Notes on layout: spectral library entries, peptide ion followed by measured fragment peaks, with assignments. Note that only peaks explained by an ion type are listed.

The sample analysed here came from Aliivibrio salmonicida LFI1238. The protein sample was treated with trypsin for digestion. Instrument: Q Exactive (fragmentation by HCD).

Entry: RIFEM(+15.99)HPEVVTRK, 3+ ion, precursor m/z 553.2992
830.395 -- 0.23 <b(6)>
828.492 -- 0.66 <y(7)>
802.402 -- 0.14 <a(6)>
766.399 -- 0.54 <b(6)-CH4SO>
731.440 -- 0.25 <y(6)>
693.340 -- 0.32 <b(5)>
682.391 -- 0.07 <internal-PEVVTR>
629.339 -- 0.37 <b(5)-CH4SO>
602.399 -- 0.57 <y(5)>
546.304 -- 0.41 <b(4)>
531.967 -- 1.00 <p-CH4SO^3+>
518.309 -- 0.07 <a(4)>
503.328 -- 0.27 <y(4)>
415.703 -- 0.15 <b(6)^2+>
414.750 -- 0.88 <y(7)^2+>
326.171 -- 0.21 <internal-PEV>
147.113 -- 0.19 <y(1)>
130.086 -- 0.08 <y(1)-NH3>
129.102 -- 0.77 <y(1)-H2O>
120.081 -- 0.08 <imm(F)>
Certainty: 0.99

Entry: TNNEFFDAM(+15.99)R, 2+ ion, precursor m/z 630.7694
981.438 -- 0.06 <y(8)-CH4SO>
802.355 -- 0.23 <y(6)>
738.358 -- 0.28 <y(6)-CH4SO>
655.287 -- 0.33 <y(5)>
591.290 -- 0.36 <y(5)-CH4SO>
508.218 -- 0.13 <y(4)>
444.220 -- 0.11 <y(4)-CH4SO>
393.191 -- 0.16 <y(3)>
358.136 -- 0.06 <internal-NNE>
329.192 -- 0.23 <y(3)-CH4SO>
313.115 -- 0.06 <b(3)-NH3>
258.157 -- 0.05 <y(2)-CH4SO>
216.098 -- 0.68 <b(2)>
199.071 -- 0.18 <b(2)-NH3>
198.087 -- 0.07 <b(2)-H2O>
175.119 -- 0.56 <y(1)>
158.093 -- 0.11 <y(1)-NH3>
120.081 -- 1.00 <imm(F)>
102.056 -- 0.16 <imm(E)>
88.040 -- 0.12 <imm(D)>
87.056 -- 0.22 <imm(N)>
Certainty: 0.99

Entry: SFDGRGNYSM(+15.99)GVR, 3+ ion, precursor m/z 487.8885
734.320 -- 0.04 <b(7)>
687.814 -- 0.05 <y(12)^2+>
655.815 -- 0.04 <y(12)-CH4SO^2+>
614.280 -- 0.30 <y(11)^2+>
605.277 -- 0.01 <y(11)-H2O^2+>
582.281 -- 0.47 <y(11)-CH4SO^2+>
565.274 -- 0.04 <y(5)>
556.767 -- 0.13 <y(10)^2+>
548.254 -- 0.01 <y(5)-NH3>
524.768 -- 0.22 <y(10)-CH4SO^2+>
501.278 -- 0.05 <y(5)-CH4SO>
478.244 -- 0.02 <y(4)>
414.246 -- 0.05 <y(4)-CH4SO>
331.208 -- 0.07 <y(3)>
314.183 -- 0.02 <y(3)-NH3>
235.108 -- 0.07 <b(2)>
207.113 -- 1.00 <a(2)>
175.119 -- 0.19 <y(1)>
158.093 -- 0.04 <y(1)-NH3>
136.076 -- 0.13 <imm(Y)>
120.081 -- 0.31 <imm(F)>
112.087 -- 0.03 <imm(R-NH3)>
Certainty: 0.99

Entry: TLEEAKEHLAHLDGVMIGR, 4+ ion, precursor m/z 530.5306
1068.562 -- 0.07 <y(10)>
997.525 -- 0.07 <y(9)>
860.472 -- 0.25 <y(8)>
747.383 -- 0.28 <y(7)>
724.378 -- 0.05 <y(13)^2+>
659.856 -- 0.06 <y(12)^2+>
635.659 -- 0.07 <y(17)^3+>
632.355 -- 0.26 <y(6)>
549.631 -- 0.04 <y(15)^3+>
499.266 -- 0.10 <y(9)^2+>
476.265 -- 0.25 <y(4)>
345.224 -- 0.14 <y(3)>
329.182 -- 0.06 <internal-EAK>
322.187 -- 0.04 <internal-HLA>
286.139 -- 0.04 <internal-LDG>
267.108 -- 0.04 <internal-EH>
259.092 -- 0.05 <internal-EE>
251.150 -- 0.07 <internal-HL>
243.134 -- 0.04 <internal-LE>
241.082 -- 0.04 <internal-EE-H2O>
232.140 -- 0.09 <y(2)>
231.098 -- 0.07 <internal-EE-CO>
229.118 -- 0.04 <internal-LD>
223.155 -- 0.05 <internal-HL-CO>
215.139 -- 0.21 <b(2)>
209.103 -- 0.04 <internal-AH>
201.123 -- 0.13 <internal-LD-CO>
200.139 -- 0.05 <internal-AK>
197.129 -- 0.04 <b(2)-H2O>
187.144 -- 1.00 <a(2)>
175.119 -- 0.18 <y(1)>
158.092 -- 0.04 <y(1)-NH3>
Certainty: 0.99

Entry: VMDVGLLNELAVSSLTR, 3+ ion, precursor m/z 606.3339
971.487 -- 0.21 <b(9)>
846.505 -- 0.26 <y(8)>
733.420 -- 0.98 <y(7)>
662.383 -- 0.71 <y(6)>
615.318 -- 0.15 <b(6)>
563.315 -- 1.00 <y(5)>
476.283 -- 0.30 <y(4)>
389.251 -- 0.15 <y(3)>
385.207 -- 0.11 <internal-DVGL>
357.176 -- 0.21 <internal-LNE>
346.143 -- 0.24 <b(3)>
276.167 -- 0.12 <y(2)>
272.124 -- 0.18 <internal-DVG>
270.181 -- 0.11 <internal-VGL>
231.116 -- 0.15 <b(2)>
203.121 -- 0.38 <a(2)>
175.119 -- 0.40 <y(1)>
158.093 -- 0.11 <y(1)-NH3>
Certainty: 0.99

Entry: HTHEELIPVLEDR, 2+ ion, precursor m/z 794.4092
1450.756 -- 0.06 <y(12)>
1349.705 -- 0.39 <y(11)>
1212.647 -- 0.44 <y(10)>
1194.634 -- 0.06 <y(10)-H2O>
1083.604 -- 0.43 <y(9)>
954.561 -- 0.26 <y(8)>
860.425 -- 0.15 <b(7)>
842.412 -- 0.08 <b(7)-H2O>
841.477 -- 0.28 <y(7)>
785.905 -- 0.54 <p-H2O^2+ iso1>
785.404 -- 0.50 <p-H2O^2+>
747.342 -- 0.15 <b(6)>
729.330 -- 0.07 <b(6)-H2O>
728.393 -- 1.00 <y(6)>
725.879 -- 0.08 <y(12)^2+>
711.366 -- 0.06 <y(6)-NH3>
675.356 -- 0.38 <y(11)^2+>
634.257 -- 0.11 <b(5)>
509.235 -- 0.13 <internal-HEEL>
505.215 -- 0.07 <b(4)>
497.199 -- 0.06 <internal-THEE>
396.151 -- 0.14 <internal-HEE>
378.140 -- 0.12 <internal-HEE-H2O>
368.156 -- 0.08 <internal-THE>
358.163 -- 0.06 <b(3)-H2O>
290.146 -- 0.29 <y(2)>
267.108 -- 0.24 <internal-HE>
249.098 -- 0.08 <internal-HE-H2O>
239.114 -- 0.88 <b(2)>
221.103 -- 0.12 <b(2)-H2O>
211.119 -- 0.10 <a(2)>
197.128 -- 0.07 <internal-PV>
175.119 -- 0.51 <y(1)>
110.072 -- 0.65 <imm(H)>
Certainty: 0.99